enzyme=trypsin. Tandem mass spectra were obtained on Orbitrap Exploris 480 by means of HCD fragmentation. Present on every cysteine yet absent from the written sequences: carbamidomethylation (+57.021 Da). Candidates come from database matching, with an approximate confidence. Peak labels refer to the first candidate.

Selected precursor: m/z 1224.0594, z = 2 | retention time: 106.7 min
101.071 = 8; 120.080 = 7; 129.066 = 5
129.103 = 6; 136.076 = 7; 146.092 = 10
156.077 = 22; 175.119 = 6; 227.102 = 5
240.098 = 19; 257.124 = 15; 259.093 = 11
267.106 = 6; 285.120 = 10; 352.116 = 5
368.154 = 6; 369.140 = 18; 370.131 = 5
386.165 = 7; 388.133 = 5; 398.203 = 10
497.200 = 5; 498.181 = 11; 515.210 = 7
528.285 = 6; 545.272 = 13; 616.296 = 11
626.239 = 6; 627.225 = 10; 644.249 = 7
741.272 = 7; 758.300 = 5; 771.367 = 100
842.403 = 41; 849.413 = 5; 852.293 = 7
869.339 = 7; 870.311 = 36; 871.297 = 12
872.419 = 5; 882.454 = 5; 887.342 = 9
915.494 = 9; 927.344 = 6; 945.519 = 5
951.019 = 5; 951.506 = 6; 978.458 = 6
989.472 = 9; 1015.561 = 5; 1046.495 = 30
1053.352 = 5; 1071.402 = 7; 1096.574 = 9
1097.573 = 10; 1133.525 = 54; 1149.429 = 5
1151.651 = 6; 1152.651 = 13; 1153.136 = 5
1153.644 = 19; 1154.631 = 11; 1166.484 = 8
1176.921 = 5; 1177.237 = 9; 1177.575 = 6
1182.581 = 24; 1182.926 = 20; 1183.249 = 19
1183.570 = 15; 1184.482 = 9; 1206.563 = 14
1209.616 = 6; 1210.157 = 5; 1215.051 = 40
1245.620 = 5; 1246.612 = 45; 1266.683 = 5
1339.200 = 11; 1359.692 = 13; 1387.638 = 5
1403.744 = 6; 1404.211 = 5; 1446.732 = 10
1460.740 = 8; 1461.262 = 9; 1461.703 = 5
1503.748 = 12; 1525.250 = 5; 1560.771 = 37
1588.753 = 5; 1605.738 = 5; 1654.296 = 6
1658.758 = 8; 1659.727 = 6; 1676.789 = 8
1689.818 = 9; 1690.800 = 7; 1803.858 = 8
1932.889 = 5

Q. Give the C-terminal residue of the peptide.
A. That is histidine (H).

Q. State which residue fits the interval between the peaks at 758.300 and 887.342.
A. The peaks are 129.042 apart, matching glutamate (E) with residue mass 129.043.

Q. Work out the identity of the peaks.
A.
y1: 156.077
y2: 285.120
y3: 398.203
y4: 545.272
y6: 771.367
y7: 842.403
y8: 989.472
y9: 1046.495
y10: 1133.525
y11: 1246.612
y12: 1359.692
y13: 1446.732
y14: 1503.748
y15: 1560.771
y16: 1689.818
y17: 1803.858
y18: 1932.889
b2: 257.124
b3: 386.165
b4: 515.210
b5: 644.249
b6: 758.300
b7: 887.342
y2-H2O: 267.106
b2-NH3: 240.098
b3-H2O: 368.154
b3-NH3: 369.140
b4-H2O: 497.200
b4-NH3: 498.181
b5-H2O: 626.239
b5-NH3: 627.225
b6-NH3: 741.272
b7-NH3: 870.311
b11-NH3: 1184.482
b16-NH3: 1659.727
a1: 101.071
precursor-H2O++: 1215.051
internal PE: 227.102
internal EE: 259.093
internal EEE: 388.133
internal PEFLE: 616.296
immonium F: 120.080

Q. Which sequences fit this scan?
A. {"QQEEENEGGSILSGFAPEFLEH": 0.99}

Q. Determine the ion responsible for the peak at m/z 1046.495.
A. The ion y9 gives the peak at m/z 1046.495; it corresponds to the last 9 residues (GFAPEFLEH), charge 1+.